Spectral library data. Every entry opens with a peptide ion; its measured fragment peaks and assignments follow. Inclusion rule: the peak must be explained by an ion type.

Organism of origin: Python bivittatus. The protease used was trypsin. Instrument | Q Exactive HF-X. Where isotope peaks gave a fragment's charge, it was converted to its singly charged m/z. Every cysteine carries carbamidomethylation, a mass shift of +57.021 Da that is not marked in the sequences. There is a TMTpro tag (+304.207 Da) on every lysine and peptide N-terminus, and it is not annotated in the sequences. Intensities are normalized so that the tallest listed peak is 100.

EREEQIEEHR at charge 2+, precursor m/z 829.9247
110.072	1	imm. H
175.119	10	y1
312.178	7	y2
441.221	2	y3
613.299	2	y9 2+
742.866	1	b9 2+
811.405	1	y6
820.916	1	parent-H2O 2+
848.442	2	b4
1218.630	3	b7
1319.673	3	a8
1347.671	9	b8
1484.725	7	b9
1658.840	100	parent
Reliability: 0.99

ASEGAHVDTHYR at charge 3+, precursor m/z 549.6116
110.072	100	imm. H
136.076	6	imm. Y
158.092	4	y1-NH3
175.119	32	y1
181.109	3	internal AH-CO
209.103	3	internal AH
209.140	11	internal HV-CO
237.135	7	internal HV
239.114	5	internal TH
266.124	4	internal GAH
288.649	2	y4 2+
321.155	3	y2-NH3
338.183	11	y2
354.141	4	internal DTH
402.177	3	internal THY
429.225	15	b6 2+
458.215	3	y3-NH3
463.284	6	b2
475.241	6	y3
528.255	3	y9 2+
536.272	3	b8 2+
559.266	3	y4-NH3
576.289	57	y4
649.347	15	b4
674.290	3	y5-NH3
691.316	65	y5
692.390	24	a5
720.384	33	b5
773.362	2	y6-NH3
790.384	63	y6
927.443	39	y7
998.476	5	y8
1055.501	7	y9
1166.540	4	y10-H2O
Reliability: 0.99

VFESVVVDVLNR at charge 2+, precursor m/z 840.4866
120.081	15	imm. F
158.092	3	y1-NH3
175.119	15	y1
272.136	2	y2-NH3
305.214	17	intact tag
376.288	7	a1
402.246	2	y3
404.282	14	b1
501.314	25	y4
616.338	2	y5
680.394	3	b3
767.426	2	b4
814.478	2	y7
866.494	6	b5
965.562	5	b6
1000.580	7	y9
1129.616	5	y10
1179.654	3	b8
1276.690	16	y11
1679.967	100	parent
Reliability: 0.99